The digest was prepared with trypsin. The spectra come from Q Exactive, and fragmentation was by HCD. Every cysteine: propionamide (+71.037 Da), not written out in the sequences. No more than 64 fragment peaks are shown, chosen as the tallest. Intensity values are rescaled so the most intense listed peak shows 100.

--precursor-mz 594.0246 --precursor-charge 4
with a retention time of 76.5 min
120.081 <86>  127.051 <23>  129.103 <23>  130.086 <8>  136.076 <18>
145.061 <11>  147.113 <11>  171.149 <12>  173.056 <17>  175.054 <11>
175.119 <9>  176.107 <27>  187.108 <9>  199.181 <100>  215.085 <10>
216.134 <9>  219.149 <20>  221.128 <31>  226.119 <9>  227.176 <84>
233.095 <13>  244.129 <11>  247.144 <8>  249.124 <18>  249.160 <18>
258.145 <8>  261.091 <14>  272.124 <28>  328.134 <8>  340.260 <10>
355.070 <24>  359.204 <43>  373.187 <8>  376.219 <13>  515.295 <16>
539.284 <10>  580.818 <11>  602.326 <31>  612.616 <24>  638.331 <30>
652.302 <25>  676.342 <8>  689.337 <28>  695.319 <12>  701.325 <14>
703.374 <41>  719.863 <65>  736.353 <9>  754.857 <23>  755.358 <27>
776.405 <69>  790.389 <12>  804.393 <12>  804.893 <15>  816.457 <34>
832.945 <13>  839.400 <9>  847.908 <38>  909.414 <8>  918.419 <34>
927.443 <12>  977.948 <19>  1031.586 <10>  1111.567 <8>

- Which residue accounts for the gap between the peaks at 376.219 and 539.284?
  Peak-to-peak difference 163.065; matches tyrosine (Y), residue mass 163.063.

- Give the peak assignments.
  y1 +K at 147.113, y3 +TQ at 376.219, y4 +Y at 539.284, y5 +H at 676.342, y5^3 at 226.119, y6 +N at 790.389, y7 +H at 927.443, y9 +AL at 1111.567, y11^2 +HE at 689.337, y12^2 +M at 754.857, y13^2 +V at 804.393, y14^2 +S at 847.908, y1-H2O at 129.103, y1-NH3 at 130.086, y2-NH3 at 258.145, y14-NH3^2 at 839.400, F immonium at 120.081, Y immonium at 136.076, y12^2 iso1 at 755.358, y13^2 iso1 at 804.893

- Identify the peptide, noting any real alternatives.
  GNVFSCSVMHEALHNHYTQK (near certain)

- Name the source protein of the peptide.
  Immunoglobulin gamma-1 heavy chain (P0DOX5), residues 422 to 441; number of other genes with the same peptide: 3.

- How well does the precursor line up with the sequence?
  The calculated value is m/z 594.0270, and the resulting error is -4.1 ppm.

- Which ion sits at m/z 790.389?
  m/z 790.389, ion y6, the last 6 residues (NHYTQK), charge 1+.

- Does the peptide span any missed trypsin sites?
  Zero.